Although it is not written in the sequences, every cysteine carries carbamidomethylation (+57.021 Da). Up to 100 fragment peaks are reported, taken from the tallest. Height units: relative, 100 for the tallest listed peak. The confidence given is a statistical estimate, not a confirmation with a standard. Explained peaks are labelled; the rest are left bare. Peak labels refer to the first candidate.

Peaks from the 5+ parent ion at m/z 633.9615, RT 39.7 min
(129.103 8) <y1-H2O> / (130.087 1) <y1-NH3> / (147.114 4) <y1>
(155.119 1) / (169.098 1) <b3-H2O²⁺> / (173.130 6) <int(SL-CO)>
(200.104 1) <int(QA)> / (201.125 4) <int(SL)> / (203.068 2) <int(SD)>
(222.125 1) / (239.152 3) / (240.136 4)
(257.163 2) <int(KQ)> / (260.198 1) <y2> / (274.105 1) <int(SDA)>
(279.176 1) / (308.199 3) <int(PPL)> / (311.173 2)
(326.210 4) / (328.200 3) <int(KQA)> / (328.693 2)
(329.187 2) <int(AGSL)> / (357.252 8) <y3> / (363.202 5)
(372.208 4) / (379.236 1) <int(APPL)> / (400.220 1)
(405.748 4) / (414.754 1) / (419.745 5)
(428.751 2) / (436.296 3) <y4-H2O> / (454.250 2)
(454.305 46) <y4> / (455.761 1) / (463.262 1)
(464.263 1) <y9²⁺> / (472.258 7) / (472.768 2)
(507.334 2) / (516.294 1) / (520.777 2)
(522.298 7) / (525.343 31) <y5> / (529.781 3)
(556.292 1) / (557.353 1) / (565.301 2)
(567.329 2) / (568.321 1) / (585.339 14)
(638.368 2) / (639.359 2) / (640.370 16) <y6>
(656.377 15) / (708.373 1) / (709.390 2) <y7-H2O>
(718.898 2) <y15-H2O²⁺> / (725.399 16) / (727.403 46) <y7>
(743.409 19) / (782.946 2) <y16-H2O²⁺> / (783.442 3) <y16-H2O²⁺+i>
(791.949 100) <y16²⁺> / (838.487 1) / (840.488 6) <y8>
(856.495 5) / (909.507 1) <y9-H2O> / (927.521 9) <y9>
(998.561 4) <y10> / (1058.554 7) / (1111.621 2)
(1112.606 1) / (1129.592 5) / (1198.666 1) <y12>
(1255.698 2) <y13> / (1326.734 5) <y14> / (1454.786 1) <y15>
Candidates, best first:
1. KPEKTYGLRKEPRKQAGSLASLSDAPPLK, 90%
Elemental formula: C140H237N41O42
Precursor mass error: +1.3 ppm
Explained intensity: 67%
Source protein: Centrosomal protein 43 (CEP43, O95684)
Species: Homo sapiens

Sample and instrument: Sample species: Homo sapiens. How were the ions fragmented? By HCD.